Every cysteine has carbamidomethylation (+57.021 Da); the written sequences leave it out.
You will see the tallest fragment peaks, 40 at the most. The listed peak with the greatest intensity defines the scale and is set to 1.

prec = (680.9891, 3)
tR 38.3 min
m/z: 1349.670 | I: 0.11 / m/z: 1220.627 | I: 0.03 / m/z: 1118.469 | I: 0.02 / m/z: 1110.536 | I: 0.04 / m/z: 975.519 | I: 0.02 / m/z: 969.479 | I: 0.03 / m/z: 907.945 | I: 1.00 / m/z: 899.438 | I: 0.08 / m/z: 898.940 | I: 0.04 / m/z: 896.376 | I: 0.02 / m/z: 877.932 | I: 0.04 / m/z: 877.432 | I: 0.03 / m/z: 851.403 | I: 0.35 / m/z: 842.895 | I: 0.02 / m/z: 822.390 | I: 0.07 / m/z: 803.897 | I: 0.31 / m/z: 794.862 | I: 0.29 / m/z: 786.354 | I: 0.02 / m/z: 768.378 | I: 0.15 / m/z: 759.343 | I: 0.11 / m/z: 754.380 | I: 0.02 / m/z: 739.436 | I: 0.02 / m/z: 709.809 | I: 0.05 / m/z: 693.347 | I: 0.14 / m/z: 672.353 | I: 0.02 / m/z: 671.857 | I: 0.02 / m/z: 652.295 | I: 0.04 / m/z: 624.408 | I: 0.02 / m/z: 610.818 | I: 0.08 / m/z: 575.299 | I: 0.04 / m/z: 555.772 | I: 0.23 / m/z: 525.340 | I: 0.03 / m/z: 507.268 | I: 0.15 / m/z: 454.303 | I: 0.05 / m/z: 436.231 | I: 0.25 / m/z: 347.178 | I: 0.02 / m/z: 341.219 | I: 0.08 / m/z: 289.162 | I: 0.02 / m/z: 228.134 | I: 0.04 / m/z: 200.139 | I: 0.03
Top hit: DGHYTTDSLVEALQSYNK, 0.60; alternatively NERGNQVEREEHAEQSK selected as M+1, 0.05; alternatively something else, 0.35
Another sequence also explains some of the peaks.
Observed mass: 2039.945 Da
Assignments for the leading candidate: {"1349.670": "y12-17"}

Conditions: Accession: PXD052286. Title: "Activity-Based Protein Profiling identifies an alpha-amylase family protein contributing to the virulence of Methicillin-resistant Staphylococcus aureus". Source organism: Staphylococcus aureus. Recorded for this sample: strain: USA300 JE2; material: cells; medium: tryptic soy agar with 100 mM MgCl2; time: 24 h growth; extract: streptavidin enrichment of probe-labelled proteins. The proteins were cleaved with trypsin. Instrument = LTQ Orbitrap; fragmentation = CID.